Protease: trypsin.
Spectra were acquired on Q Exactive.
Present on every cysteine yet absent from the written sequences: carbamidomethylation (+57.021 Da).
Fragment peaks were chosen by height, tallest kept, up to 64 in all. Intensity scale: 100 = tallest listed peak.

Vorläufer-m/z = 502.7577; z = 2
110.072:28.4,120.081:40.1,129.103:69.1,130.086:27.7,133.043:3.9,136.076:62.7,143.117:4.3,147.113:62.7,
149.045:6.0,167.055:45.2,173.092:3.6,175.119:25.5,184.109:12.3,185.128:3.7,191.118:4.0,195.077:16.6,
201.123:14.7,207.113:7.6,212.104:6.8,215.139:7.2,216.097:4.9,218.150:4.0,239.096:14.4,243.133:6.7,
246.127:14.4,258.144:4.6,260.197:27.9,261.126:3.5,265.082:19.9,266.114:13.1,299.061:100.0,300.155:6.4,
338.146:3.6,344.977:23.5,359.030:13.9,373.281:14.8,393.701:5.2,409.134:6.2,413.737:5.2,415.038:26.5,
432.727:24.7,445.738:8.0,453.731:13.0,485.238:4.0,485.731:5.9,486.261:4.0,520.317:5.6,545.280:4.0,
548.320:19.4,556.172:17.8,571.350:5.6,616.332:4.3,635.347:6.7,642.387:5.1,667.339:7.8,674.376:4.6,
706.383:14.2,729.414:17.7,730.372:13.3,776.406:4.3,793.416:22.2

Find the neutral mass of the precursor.
It comes to 1003.501 Da, via (m/z − 1.00728) × 2.

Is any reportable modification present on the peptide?
Yes, the peptide has oxidation on M6.

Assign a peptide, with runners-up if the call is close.
NPSADM[+15.9949]LLK
Confidence: 0.99

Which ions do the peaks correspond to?
129.103 (y(1)-H2O), 130.086 (y(1)-NH3), 147.113 (y(1)), 184.109 (a(2)), 195.077 (b(2)-NH3), 212.104 (b(2)), 260.197 (y(2)), 373.281 (y(3)), 413.737 (y(8)-CH4SO^2), 445.738 (y(8)^2), 520.317 (y(4)), 571.350 (y(5)-CH4SO), 635.347 (y(5)), 642.387 (y(6)-CH4SO), 706.383 (y(6)), 729.414 (y(7)-CH4SO), 793.416 (y(7))

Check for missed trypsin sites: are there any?
None present.

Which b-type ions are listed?
b2.

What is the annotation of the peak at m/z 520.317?
The m/z 520.317 peak is y(4), meaning the last 4 residues (MLLK), charge 1+.

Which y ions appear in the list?
y1, y2, y3, y4, y5, y6, y7 and y8.